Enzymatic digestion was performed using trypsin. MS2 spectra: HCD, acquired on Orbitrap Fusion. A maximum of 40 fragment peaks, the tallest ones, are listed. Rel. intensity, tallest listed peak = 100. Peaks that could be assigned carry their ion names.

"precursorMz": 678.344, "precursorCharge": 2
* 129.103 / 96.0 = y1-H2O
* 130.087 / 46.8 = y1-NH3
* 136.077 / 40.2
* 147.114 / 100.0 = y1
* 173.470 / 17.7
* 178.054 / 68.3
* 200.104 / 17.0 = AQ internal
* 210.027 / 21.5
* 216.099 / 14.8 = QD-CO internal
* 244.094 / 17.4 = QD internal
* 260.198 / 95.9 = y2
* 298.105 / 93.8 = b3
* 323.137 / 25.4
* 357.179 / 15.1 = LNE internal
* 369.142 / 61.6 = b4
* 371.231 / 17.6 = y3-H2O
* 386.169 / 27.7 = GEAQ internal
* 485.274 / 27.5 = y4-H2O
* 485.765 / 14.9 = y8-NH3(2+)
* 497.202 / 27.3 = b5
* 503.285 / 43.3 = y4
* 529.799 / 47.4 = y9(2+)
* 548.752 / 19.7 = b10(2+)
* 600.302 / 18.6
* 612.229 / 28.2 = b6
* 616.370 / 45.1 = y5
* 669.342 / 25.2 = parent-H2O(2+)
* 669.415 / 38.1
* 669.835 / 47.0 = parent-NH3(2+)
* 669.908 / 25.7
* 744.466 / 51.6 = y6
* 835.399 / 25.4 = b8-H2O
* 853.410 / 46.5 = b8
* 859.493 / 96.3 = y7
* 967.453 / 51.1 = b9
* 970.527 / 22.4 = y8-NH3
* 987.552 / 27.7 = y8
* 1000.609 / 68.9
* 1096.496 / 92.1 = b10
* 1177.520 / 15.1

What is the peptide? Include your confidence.
(pyro)-QGEAQDKLNELK (near certain)

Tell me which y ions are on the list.
y1, y2, y4, y5, y6, y7, y8 and y9.

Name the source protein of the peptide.
Uncharacterized protein (KsCSTR_12150, Q1PYA1, Kuenenia stuttgartiensis), residues 117 to 128 (other genes whose proteins hold it: 1).